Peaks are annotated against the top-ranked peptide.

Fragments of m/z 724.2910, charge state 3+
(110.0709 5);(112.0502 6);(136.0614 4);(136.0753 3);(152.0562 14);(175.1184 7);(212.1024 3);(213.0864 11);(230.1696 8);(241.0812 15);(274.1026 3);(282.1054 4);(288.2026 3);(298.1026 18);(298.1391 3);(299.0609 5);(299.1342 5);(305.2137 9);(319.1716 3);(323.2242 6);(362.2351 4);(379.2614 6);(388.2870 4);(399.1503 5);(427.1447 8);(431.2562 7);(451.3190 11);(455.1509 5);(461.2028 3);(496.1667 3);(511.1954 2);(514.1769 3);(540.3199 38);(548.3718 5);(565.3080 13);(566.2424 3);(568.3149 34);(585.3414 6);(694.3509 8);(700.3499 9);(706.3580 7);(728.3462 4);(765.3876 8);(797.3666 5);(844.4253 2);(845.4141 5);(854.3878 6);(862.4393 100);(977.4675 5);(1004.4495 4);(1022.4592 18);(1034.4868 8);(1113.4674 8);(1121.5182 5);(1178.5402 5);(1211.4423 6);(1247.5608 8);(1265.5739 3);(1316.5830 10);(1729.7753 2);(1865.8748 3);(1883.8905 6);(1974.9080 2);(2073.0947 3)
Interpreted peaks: 110.0709 imm H, 136.0753 imm Y, 175.1184 y1, 213.0864 int(DP), 288.2026 y2, 298.1391 int(PAE), 305.2137 tag ion, 362.2351 b1, 431.2562 b2-H3PO4, 461.2028 int(PAEY), 565.3080 y4, 568.3149 b3-H3PO4, 694.3509 y5, 728.3462 b4-H3PO4, 765.3876 y6, 844.4253 y7-H2O, 845.4141 y7-NH3, 862.4393 y7, 977.4675 y8, 1034.4868 y9, 1121.5182 y10, 1178.5402 y11, 1211.4423 b9-H3PO4, 1247.5608 y12-H3PO4
Likeliest peptide: (+304.21)-GS(+79.97)HC(+57.02)S(+79.97)GSGDPAEYNLR (near certain)
Molecular formula: C76[13C]7H130N24[15N]2O36P2S
Monoisotopic mass: 2169.8513 Da
Precursor mass error: -0.0 ppm
Share of listed intensity explained: 49%
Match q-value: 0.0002
Precursor neutral mass: 2169.851 Da

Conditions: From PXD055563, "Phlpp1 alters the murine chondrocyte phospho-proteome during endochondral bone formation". This one is from Mus musculus. The sample: material: chondrocytes; extract: phosphopeptide enriched (Fe-NTA); fraction: 01. Enzymatic digestion was performed using trypsin. Instrument for these spectra: Orbitrap Fusion Lumos.